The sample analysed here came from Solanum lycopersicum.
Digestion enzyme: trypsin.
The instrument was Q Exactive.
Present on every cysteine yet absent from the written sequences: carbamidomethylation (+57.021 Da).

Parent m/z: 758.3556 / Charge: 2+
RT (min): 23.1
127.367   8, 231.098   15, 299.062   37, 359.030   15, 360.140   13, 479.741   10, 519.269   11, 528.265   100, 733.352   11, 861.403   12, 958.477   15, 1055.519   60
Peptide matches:
* TEETPPQTGAANGSR (confidence 0.90)
Formula: C60H98N20O26; Precursor error: +0.4 ppm; Cleavages seen: 6 of 14; Protein: RRM domain-containing protein (LOC101249376, A0A3Q7H4R1); Species: Solanum lycopersicum; Residues whose order the peaks leave open: T1-E2, T8-R15
Assignments: 528.27 -> y11^2, 1055.52 -> y11, 958.48 -> y10, 231.10 -> b2, 360.14 -> b3, 861.40 -> y9, 519.27 -> y11-H2O^2, 733.35 -> y8, 479.74 -> y10^2